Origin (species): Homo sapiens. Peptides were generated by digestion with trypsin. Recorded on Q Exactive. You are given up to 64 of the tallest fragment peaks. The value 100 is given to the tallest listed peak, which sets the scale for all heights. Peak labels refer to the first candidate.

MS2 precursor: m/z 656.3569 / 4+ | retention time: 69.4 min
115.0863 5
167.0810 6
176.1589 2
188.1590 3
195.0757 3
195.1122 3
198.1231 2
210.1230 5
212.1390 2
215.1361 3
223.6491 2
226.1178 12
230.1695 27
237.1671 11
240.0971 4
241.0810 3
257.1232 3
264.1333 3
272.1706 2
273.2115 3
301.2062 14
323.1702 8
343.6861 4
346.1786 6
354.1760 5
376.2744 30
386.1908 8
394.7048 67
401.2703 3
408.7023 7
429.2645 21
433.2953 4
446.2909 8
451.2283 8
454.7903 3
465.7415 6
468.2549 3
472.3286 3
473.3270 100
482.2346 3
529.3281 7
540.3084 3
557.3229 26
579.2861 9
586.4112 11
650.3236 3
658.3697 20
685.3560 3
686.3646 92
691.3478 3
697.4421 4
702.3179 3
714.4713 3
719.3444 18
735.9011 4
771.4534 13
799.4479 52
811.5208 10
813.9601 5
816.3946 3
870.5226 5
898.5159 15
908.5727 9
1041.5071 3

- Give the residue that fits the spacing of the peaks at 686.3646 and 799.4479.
  The gap comes to 113.0833. The residue that fits is leucine or isoleucine (L/I), residue mass 113.0841.

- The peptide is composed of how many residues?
  It has 19 residues.

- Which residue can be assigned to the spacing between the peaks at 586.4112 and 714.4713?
  The separation is 128.0601, consistent with glutamine (Q) at residue mass 128.0586.

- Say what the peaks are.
  195.1122 PP internal, 198.1231 PQ-CO internal, 226.1178 PQ internal, 230.1695 whole tag, 237.1671 y2(2+), 257.1232 QQ internal, 273.2115 a1, 301.2062 b1, 323.1702 PPQ internal, 354.1760 PQQ internal, 376.2744 y1, 401.2703 a2, 429.2645 b2, 451.2283 PPQQ internal, 454.7903 y6(2+), 473.3270 y2, 482.2346 PQQQ internal, 529.3281 a3, 557.3229 b3, 579.2861 PPQQQ internal, 586.4112 y3, 650.3236 PPQQQA internal, 658.3697 a4, 686.3646 b4, 697.4421 y4-NH3, 714.4713 y4, 771.4534 a5, 799.4479 b5, 811.5208 y5, 813.9601 y13-H3PO4(2+), 870.5226 a6, 898.5159 b6, 908.5727 y6

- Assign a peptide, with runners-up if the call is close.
    [+229.1629]-AQQELVPPQQQAS[+79.9663]PPQLPK[+229.1629], high, 99%

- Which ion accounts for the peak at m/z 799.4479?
  At m/z 799.4479: b5, corresponding to the first 5 residues (AQQEL), charge 1+.

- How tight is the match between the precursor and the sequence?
  The calculated m/z is 656.3569, so the error is 0.0 ppm.

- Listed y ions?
  y1, y2, y3, y4, y5 and y6.

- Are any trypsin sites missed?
  No missed cleavages.